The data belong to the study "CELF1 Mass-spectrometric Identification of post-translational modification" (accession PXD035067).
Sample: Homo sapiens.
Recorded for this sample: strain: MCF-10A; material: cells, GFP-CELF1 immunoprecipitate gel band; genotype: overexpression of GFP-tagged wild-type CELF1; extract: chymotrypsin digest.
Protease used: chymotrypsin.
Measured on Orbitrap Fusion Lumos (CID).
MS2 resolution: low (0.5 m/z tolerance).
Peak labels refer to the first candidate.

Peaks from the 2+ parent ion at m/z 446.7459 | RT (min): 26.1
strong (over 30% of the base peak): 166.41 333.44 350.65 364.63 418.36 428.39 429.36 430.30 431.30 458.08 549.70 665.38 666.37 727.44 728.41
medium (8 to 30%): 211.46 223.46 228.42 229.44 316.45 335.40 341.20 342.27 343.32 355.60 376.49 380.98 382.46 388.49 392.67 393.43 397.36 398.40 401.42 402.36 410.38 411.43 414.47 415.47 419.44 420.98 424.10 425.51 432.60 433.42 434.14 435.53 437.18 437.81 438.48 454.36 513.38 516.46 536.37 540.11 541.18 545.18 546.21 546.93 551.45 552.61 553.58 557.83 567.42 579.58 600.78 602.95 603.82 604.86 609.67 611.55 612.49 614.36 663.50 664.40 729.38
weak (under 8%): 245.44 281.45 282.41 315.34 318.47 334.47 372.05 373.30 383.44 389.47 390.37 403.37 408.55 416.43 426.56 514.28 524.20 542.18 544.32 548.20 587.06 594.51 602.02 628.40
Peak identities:
y1 +F: 166.41
y4 +RTI: 536.37
y5 +E: 665.38
y5++: 333.44
b2 +VQ: 228.42
b4 +ER: 513.38
b5 +T: 614.36
b6 +I: 727.44
b6++: 364.63
precursor-H2O++: 437.81
y5 M+1: 666.37
b6 M+1: 728.41
Putative peptide: VQERTIF, probability 99%
Modified residues: none
Chemical formula: C40H65N11O12
Precursor error: -4.7 ppm
Bonds covered: 5 of 6
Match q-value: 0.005
Taxon: Aequorea victoria
Neutral mass: 891.477 Da
Order taken from the database: V1-Q2